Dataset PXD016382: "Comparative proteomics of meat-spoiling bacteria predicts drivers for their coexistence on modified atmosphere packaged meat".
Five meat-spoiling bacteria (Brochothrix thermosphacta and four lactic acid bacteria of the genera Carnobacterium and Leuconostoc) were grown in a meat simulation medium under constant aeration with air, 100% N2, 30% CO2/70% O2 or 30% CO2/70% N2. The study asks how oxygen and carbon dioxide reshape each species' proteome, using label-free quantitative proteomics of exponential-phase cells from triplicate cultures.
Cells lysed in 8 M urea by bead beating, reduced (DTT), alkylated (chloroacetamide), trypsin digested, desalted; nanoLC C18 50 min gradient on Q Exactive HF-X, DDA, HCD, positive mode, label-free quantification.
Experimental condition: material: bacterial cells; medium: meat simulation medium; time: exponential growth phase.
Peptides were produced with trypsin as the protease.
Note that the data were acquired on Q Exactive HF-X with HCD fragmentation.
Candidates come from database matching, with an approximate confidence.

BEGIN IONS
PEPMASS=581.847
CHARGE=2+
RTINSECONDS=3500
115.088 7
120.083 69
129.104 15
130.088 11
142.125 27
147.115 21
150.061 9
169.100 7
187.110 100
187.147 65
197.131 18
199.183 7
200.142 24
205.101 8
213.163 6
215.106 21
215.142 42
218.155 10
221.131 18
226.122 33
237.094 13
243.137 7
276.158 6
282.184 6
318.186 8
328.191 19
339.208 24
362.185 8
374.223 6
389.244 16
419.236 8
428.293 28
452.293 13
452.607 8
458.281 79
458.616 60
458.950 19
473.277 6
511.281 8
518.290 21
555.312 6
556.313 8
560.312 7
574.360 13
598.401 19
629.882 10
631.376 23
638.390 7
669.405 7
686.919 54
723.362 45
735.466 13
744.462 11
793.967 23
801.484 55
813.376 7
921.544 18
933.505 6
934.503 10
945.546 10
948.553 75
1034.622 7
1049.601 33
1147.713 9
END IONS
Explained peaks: 147.115 y1 +K, 276.158 y2 +E, 389.244 y3 +L, 518.290 y4 +E, 631.376 y5 +I, 744.462 y6 +L, 801.484 y7 +G, 948.553 y8 +F, 1049.601 y9 +T, 215.142 b2 +IT, 419.236 b4 +FG, 129.104 y1-H2O, 130.088 y1-NH3, 197.131 b2-H2O, 187.147 a2, 318.186 int FGL, 120.083 F immonium
Call: ITFGLIELEK (near certain, 99%)
Mods: none
Molecular formula: C55H91N11O16
Intensity explained: 37%
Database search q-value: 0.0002
From protein: HD domain-containing protein (BTBSAS_60087, A0A1D2L385)
Protein positions: 26-35
Protein's organism: Brochothrix thermosphacta
Stretches of unproven order: none